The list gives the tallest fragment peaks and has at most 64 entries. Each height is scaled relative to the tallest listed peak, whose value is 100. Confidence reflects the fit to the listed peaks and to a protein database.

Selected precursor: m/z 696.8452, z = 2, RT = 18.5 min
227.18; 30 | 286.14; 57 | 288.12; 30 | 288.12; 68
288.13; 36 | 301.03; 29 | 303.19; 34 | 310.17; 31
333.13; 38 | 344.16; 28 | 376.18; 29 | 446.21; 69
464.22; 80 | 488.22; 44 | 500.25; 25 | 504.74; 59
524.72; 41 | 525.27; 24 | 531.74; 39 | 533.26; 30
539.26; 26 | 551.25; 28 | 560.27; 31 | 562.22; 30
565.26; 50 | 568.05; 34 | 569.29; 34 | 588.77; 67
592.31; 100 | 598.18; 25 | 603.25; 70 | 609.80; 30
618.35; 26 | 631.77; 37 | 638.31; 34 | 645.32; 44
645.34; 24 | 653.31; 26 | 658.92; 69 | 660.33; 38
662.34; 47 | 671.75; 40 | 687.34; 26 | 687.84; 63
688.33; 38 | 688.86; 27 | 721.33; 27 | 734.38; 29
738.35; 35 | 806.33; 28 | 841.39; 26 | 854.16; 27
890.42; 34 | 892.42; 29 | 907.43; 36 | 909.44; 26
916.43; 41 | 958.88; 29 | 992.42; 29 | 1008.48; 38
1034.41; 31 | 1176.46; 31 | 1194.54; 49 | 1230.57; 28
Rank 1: VVGETWEKPYQG (fairly confident)
Mods: none; Molecular formula: C64H93N15O20; Theoretical neutral mass: 1391.6721 Da; Matched intensity: 25%; Cleavages seen: 5 of 11; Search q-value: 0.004; Species: Mus musculus
Fragment ions:
internal-VGE	286.14
y4	464.22
y8(2+)	504.74
y10-H2O(2+)	588.77
y5	592.31
y11-H2O(2+)	638.31
prec-H2O(2+)	687.84
prec-NH3(2+)	688.33
y7	907.43
y8	1008.48
y10	1194.54

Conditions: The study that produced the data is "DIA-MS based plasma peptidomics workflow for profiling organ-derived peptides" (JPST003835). The specimen is from Mus musculus. The sample: material: plasma; extract: endogenous peptide extract. The peptides were measured without protease digestion. Which instrument? timsTOF HT.